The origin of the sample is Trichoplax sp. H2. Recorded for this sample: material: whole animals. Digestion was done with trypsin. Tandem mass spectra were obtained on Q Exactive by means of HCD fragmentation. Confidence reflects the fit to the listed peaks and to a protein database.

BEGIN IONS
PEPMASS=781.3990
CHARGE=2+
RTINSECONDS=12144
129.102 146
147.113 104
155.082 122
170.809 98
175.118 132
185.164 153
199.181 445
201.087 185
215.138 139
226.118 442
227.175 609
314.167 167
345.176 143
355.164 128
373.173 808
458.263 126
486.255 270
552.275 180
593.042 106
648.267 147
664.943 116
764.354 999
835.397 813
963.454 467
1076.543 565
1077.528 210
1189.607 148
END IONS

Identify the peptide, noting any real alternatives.
ATAEILQAPDETFR [very high]

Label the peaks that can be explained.
175.118: y1+ +R, 552.275: y4+ +ETF, 764.354: y6+ +PD, 835.397: y7+ +A, 963.454: y8+ +Q, 1076.543: y9+ +L, 1189.607: y10+ +I, 373.173: b4+, 486.255: b5+ +I, 155.082: b2-H2O+, 226.118: b3-H2O+, 355.164: b4-H2O+, 345.176: a4+, 458.263: a5+, 199.181: internal IL-CO, 201.087: internal AE, 227.175: internal IL

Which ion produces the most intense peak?
Peak at m/z 764.354, assigned y6+: the last 6 residues (PDETFR), charge 1+.

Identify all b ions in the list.
b4 and b5.

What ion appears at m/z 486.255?
Assignment for m/z 486.255: b5+, i.e. the first 5 residues (ATAEI), charge 1+.